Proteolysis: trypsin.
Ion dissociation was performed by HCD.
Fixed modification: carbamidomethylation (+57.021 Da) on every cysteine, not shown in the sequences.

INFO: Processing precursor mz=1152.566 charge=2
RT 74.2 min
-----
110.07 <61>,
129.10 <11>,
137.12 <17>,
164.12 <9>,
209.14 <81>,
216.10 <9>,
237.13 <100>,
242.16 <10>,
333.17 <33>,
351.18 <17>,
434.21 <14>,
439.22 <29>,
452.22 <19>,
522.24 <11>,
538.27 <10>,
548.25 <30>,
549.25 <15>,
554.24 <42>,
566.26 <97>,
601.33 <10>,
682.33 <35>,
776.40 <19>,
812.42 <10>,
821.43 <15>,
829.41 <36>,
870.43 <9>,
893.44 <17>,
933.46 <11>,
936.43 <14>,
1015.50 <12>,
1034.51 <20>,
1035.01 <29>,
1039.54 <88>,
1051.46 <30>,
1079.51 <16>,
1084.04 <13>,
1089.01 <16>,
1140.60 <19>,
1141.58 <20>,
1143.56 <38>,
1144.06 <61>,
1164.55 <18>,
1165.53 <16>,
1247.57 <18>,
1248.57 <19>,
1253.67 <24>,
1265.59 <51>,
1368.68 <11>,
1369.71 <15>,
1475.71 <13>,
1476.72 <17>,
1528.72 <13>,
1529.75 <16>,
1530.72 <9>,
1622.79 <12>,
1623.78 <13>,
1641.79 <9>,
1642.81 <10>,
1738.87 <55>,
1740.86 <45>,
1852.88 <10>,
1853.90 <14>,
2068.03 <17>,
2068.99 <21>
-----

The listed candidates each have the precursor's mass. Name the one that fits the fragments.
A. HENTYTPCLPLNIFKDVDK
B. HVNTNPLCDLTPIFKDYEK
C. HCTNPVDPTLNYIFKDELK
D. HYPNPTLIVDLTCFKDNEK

Answer: B (HVNTNPLCDLTPIFKDYEK). Matched b and y ion counts: 2 for A, 28 for B, 2 for C and 2 for D.

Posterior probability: 0.99
Peak identities: 110.07: imm(H), 129.10: y1-H2O, 209.14: a2, 216.10: int NT, 237.13: b2, 333.17: b3-H2O, 351.18: b3, 434.21: b4-H2O, 439.22: y3, 452.22: b4, 538.27: a5, 548.25: b5-H2O, 549.25: b5-NH3, 554.24: y4, 566.26: b5, 601.33: int PIFKD, 682.33: y5, 776.40: b7, 812.42: y13-H2O++, 821.43: y13++, 829.41: y6, 933.46: b16++, 936.43: b8, 1034.51: y17++, 1035.01: y17++ isotope, 1039.54: y8, 1051.46: b9, 1079.51: b18++, 1084.04: y18++, 1140.60: y9, 1143.56: precursor-H2O++, 1144.06: precursor-NH3++, 1164.55: b10, 1247.57: b11-H2O, 1248.57: b11-NH3, 1253.67: y10, 1265.59: b11, 1475.71: b13, 1476.72: b13 isotope, 1528.72: y12, 1622.79: b14, 1623.78: y13-H2O, 1641.79: y13, 1642.81: y13 isotope, 1738.87: y14, 1852.88: y15, 1853.90: y15 isotope, 2068.03: y17